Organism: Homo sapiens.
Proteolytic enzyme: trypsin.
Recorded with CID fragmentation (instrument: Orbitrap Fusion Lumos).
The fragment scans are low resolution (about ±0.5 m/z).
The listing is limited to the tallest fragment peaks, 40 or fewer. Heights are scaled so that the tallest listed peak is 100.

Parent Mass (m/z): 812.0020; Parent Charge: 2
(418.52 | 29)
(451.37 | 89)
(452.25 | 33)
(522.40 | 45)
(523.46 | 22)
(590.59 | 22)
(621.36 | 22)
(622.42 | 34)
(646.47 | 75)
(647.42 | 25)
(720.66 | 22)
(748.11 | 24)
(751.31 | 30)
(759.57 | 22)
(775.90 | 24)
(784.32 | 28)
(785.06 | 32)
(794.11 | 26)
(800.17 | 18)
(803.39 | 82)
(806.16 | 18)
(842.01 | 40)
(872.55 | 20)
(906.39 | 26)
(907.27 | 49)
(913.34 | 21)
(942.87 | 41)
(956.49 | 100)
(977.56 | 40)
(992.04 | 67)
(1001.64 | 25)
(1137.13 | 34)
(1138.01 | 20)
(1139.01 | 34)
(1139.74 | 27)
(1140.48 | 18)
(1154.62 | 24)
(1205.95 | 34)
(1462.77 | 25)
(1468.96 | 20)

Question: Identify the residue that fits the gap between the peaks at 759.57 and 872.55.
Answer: The difference is 112.98, which corresponds to leucine or isoleucine (L/I), residue mass 113.08.

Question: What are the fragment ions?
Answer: y1+ (451.37), y3+ (622.42), y4+ (751.31), y6+ (977.56), b1+ (418.52), b3+ (646.47), b4+ (759.57), b5+ (872.55), b6+ (1001.64), b8-H2O+ (1154.62), p-H2O++ (803.39), y1+ iso1 (452.25), b3+ iso1 (647.42)

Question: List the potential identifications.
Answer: (+304.21)-IIDLLENGK(+304.21) [near certain]